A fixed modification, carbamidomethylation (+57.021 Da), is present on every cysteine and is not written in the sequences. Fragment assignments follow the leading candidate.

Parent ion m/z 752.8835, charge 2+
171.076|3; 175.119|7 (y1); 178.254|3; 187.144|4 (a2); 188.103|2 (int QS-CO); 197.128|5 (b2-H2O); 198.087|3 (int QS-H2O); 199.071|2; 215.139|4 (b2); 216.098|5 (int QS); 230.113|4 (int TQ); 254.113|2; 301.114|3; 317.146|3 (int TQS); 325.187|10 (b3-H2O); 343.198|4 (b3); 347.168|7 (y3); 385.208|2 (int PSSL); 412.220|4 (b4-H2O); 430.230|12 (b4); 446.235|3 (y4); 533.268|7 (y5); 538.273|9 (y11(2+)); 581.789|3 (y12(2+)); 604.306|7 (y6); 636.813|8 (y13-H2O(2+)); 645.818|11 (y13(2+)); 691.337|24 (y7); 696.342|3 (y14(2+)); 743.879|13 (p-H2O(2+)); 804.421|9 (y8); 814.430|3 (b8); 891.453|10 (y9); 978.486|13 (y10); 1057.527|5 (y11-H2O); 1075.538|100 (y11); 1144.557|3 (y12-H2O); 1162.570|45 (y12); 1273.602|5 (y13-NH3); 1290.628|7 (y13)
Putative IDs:
  LTQSPSSLSASVGDR 99%
PTMs: none | Theoretical neutral mass: 1503.7529 Da | Precursor error: -0.3 ppm | Matched intensity: 97% | Bond coverage: 13 of 14 | Specificity: one end was not made by the enzyme | Residues whose order the peaks leave open: G13-D14

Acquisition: Species: Homo sapiens. Conditions of this sample: material: blood plasma IgG; clinical group: healthy control. Protease for the digest: trypsin. Acquisition: HCD on Orbitrap Fusion Lumos.